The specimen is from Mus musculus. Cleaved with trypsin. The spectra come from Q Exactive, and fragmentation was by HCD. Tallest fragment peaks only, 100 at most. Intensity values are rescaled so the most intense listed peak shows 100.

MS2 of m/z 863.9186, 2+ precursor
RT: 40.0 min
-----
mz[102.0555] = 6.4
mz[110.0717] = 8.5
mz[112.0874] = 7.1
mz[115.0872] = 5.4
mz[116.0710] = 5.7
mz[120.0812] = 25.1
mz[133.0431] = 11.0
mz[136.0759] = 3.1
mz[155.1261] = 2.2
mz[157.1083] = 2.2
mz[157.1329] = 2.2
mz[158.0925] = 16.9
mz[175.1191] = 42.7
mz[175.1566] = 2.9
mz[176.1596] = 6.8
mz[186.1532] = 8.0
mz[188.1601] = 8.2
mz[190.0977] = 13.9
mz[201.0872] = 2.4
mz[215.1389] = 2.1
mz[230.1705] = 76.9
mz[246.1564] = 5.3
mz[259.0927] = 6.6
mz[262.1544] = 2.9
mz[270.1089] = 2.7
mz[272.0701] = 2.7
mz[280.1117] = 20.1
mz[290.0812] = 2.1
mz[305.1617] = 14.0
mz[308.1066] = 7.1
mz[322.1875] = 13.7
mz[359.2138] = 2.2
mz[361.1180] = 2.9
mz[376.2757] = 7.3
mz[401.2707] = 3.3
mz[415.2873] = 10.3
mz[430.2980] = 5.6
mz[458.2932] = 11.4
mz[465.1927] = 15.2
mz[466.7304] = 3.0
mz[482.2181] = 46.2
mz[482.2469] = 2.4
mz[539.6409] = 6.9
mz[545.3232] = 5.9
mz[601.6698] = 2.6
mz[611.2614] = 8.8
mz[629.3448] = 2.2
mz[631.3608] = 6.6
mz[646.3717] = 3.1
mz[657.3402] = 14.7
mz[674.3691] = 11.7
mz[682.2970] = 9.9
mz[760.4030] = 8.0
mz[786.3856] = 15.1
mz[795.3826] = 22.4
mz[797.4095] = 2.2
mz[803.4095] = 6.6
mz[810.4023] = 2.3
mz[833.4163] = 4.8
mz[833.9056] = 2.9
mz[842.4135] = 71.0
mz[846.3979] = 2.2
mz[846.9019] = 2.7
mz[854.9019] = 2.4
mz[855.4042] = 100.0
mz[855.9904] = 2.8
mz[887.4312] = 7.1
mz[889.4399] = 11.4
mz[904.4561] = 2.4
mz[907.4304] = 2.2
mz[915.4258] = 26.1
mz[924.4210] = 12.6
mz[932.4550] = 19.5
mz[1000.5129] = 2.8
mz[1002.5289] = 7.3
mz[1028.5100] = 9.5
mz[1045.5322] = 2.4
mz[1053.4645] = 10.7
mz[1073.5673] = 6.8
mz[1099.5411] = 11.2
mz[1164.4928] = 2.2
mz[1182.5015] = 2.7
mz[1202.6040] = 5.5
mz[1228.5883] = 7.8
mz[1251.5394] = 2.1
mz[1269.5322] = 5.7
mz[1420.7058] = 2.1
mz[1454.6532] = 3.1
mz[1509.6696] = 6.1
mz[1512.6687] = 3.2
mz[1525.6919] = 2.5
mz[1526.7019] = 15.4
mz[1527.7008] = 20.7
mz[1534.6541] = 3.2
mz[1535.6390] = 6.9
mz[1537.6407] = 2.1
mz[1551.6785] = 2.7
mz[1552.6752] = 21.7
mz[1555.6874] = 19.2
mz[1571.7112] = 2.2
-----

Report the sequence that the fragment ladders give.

The precursor at m/z 863.9186, charge 2+, has a neutral mass of 1725.823 Da.

y series read C-terminus first; origin at water plus a proton (19.018):
y1 175.1191: +156.1013 = R
y2 322.1875: +147.0684 = F
y3 482.2181: +160.0306 = C(+57.02)
y4 611.2614: +129.0433 = E
y5 682.2970: +71.0356 = A
y6 795.3826: +113.0856 = L/I
y7 924.4210: +129.0384 = E
y8 1053.4645: +129.0435 = E
y9 1182.5015: +129.0370 = E
y10 1269.5322: +87.0307 = S
Subtracting the last y ion from MH+: 457.30 = a gap (residues unknown)

b-ion ladder, read starting at the N-terminus, from a single proton (1.007):
b? 545.3232: +544.3159 = a gap (residues unknown)
b? 674.3691: +129.0459 = E
b? 803.4095: +129.0404 = E
b? 932.4550: +129.0455 = E
b? 1045.5322: +113.0772 = L/I

From these steps alone: [gap 457.30]SEEELAEC(+57.02)FR. Leu and Ile weigh the same, so both are written L.

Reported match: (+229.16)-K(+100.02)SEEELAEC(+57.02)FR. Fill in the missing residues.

457.30 = (+229.16)-K(+100.02) (calculated 457.274)
Peptide mass: 1725.808 Da (calculated).

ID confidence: 90%
Peak labels:
- 175.1191: y1
- 322.1875: y2
- 482.2181: y3
- 611.2614: y4
- 682.2970: y5
- 795.3826: y6
- 924.4210: y7
- 1053.4645: y8
- 1182.5015: y9
- 1269.5322: y10
- 545.3232: b2
- 674.3691: b3
- 803.4095: b4
- 932.4550: b5
- 466.7304: b5^2+
- 1045.5322: b6
- 1552.6752: b10
- 157.1083: y1-H2O
- 158.0925: y1-NH3
- 305.1617: y2-NH3
- 465.1927: y3-NH3
- 1164.4928: y9-H2O
- 1251.5394: y10-H2O
- 657.3402: b3-NH3
- 786.3856: b4-NH3
- 915.4258: b5-NH3
- 1028.5100: b6-NH3
- 1099.5411: b7-NH3
- 1228.5883: b8-NH3
- 646.3717: a3
- 854.9019: p-H2O^2+
- 855.4042: p-NH3^2+
- 201.0872: int AE
- 259.0927: int EE
- 272.0701: int EC(+57.02)-H2O
- 280.1117: int C(+57.02)F-CO
- 290.0812: int EC(+57.02)
- 308.1066: int C(+57.02)F
- 361.1180: int AEC(+57.02)
- 102.0555: Imm-E
- 112.0874: Imm-R-NH3
- 120.0812: Imm-F
- 133.0431: Imm-C(cam)
- 230.1705: tag ion